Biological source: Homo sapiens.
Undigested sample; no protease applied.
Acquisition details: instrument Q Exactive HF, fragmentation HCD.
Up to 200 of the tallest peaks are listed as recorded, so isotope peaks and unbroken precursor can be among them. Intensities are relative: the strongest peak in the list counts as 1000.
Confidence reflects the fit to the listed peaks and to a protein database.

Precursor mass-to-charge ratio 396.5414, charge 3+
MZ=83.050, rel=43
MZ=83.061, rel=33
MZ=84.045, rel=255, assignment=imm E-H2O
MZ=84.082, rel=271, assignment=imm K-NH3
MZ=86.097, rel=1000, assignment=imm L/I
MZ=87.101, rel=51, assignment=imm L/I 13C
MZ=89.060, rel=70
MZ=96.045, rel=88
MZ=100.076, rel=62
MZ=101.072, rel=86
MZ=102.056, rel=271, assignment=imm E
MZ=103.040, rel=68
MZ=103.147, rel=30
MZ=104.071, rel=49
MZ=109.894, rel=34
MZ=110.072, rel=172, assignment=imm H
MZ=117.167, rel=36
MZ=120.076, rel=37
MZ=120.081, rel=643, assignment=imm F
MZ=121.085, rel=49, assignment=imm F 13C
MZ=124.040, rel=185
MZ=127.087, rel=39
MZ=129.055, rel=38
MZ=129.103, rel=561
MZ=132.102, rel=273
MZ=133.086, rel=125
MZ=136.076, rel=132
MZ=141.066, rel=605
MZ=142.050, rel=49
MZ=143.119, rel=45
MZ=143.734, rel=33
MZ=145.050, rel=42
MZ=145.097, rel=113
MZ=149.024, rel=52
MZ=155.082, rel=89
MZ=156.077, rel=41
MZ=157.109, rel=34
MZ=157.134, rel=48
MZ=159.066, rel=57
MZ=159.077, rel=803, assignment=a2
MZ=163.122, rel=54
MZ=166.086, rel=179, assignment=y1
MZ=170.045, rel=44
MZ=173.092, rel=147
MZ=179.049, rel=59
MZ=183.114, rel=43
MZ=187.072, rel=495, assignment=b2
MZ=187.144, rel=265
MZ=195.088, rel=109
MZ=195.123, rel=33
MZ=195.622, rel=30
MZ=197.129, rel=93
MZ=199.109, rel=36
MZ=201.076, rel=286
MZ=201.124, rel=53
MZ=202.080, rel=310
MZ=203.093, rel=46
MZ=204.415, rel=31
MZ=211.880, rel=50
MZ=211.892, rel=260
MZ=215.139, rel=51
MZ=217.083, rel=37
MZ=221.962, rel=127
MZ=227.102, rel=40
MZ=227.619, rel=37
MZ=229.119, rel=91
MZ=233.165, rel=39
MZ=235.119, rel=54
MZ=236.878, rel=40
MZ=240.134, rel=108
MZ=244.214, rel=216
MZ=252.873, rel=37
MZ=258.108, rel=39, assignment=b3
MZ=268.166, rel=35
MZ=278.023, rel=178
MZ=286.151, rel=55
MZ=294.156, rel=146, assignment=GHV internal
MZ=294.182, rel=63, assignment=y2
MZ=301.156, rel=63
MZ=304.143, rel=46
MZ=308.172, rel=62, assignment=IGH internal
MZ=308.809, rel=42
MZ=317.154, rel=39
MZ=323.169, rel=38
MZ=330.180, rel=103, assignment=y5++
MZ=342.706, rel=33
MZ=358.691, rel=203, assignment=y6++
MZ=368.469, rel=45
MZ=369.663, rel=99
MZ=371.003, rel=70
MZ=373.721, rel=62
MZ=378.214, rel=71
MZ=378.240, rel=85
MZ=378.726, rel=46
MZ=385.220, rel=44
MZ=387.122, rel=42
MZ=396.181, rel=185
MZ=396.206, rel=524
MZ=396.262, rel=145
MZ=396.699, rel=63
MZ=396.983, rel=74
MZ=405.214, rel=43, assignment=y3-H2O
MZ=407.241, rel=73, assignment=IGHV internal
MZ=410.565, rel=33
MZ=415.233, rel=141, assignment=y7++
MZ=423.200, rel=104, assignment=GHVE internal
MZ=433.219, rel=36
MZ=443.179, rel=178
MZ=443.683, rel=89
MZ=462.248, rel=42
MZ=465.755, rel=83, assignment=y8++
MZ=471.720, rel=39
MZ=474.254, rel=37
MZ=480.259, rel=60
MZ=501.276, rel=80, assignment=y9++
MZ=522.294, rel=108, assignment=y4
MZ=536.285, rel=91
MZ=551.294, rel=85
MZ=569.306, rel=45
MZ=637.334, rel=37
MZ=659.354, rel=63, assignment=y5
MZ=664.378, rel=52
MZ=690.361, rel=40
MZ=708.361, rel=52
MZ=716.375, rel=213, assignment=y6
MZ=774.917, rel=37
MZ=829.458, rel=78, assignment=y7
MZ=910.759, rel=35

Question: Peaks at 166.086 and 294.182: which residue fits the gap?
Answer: Difference 128.096, in line with lysine (K) (residue mass 128.095).

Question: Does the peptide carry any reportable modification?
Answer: No, there is none to report.

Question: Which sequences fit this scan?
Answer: GEATIGHVEKF, 99%

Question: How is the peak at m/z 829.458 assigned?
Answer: The peak at m/z 829.458 is assigned to y7, which represents the last 7 residues (IGHVEKF), charge 1+.

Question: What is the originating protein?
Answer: Polycomb group RING finger protein 6 (PCGF6, Q9BYE7), residues 281 to 291.

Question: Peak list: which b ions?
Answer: b2 and b3.